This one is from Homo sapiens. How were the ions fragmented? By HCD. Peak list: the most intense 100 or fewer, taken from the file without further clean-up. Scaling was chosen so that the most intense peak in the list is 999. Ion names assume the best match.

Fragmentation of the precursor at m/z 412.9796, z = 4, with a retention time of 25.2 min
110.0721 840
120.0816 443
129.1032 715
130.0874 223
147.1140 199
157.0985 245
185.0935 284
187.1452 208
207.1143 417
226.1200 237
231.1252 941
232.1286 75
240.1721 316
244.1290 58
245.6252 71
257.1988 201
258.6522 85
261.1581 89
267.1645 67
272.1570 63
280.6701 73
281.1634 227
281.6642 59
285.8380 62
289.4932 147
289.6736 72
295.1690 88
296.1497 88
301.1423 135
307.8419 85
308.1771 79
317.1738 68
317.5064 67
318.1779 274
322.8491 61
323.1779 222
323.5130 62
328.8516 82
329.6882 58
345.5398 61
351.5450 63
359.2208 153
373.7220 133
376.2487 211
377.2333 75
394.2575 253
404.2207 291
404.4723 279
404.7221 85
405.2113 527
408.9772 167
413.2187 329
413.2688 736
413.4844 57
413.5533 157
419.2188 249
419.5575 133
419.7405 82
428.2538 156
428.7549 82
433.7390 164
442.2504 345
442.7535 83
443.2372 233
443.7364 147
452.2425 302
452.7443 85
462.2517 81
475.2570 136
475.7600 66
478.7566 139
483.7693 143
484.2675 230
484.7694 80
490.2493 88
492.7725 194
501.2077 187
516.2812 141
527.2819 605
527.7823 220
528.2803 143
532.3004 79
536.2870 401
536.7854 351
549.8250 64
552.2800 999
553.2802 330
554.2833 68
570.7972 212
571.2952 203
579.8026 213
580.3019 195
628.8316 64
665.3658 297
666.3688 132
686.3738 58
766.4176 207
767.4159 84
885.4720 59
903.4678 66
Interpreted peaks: imm. H (110.0721) | imm. F (120.0816) | b2^2 (129.1032) | y1-NH3 (130.0874) | y1 (147.1140) | internal-PS-CO (157.0985) | internal-PS (185.0935) | b2-NH3 (240.1721) | y2-NH3 (244.1290) | b2 (257.1988) | y2 (261.1581) | b5-H2O^2 (280.6701) | b5-NH3^2 (281.1634) | b5-NH3^2+i (281.6642) | b5^2 (289.6736) | b8^3 (295.1690) | y3 (318.1779) | b9^3 (328.8516) | b6-NH3^2 (329.6882) | b7^2 (373.7220) | b3-H2O (376.2487) | b3-NH3 (377.2333) | b3 (394.2575) | y4 (405.2113) | y12^3 (419.2188) | y12^3+i (419.5575) | b8-NH3^2 (433.7390) | b8^2 (442.2504) | b8^2+i (442.7535) | y8-H2O^2 (443.2372) | y8-H2O^2+i (443.7364) | y8^2 (452.2425) | y8^2+i (452.7443) | y9-H2O^2 (478.7566) | b9-H2O^2 (483.7693) | b9-NH3^2 (484.2675) | b9-NH3^2+i (484.7694) | b9^2 (492.7725) | y10-H2O^2 (527.2819) | y10-H2O^2+i (527.7823) | y10-H2O^2+2i (528.2803) | y10^2 (536.2870) | y10^2+i (536.7854) | y5 (552.2800) | y5+i (553.2802) | y5+2i (554.2833) | y11-H2O^2 (570.7972) | y11-H2O^2+i (571.2952) | y11^2 (579.8026) | y11^2+i (580.3019) | y6 (665.3658) | y6+i (666.3688) | b13-NH3^2 (686.3738) | y7 (766.4176) | y7+i (767.4159) | y8-H2O (885.4720) | y8 (903.4678)
Peptide candidates:
* KKHPSPAHTLFSGNK, 0.99
Elemental formula: C74H117N23O20 | Calculated monoisotopic mass: 1647.8845 Da | Precursor error: +2.9 ppm | Intensity explained: 66% | Protein match: Protein N-terminal asparagine amidohydrolase (NTAN1, Q96AB6) | Position in protein: 276-290 | Order taken from the database: P6-A7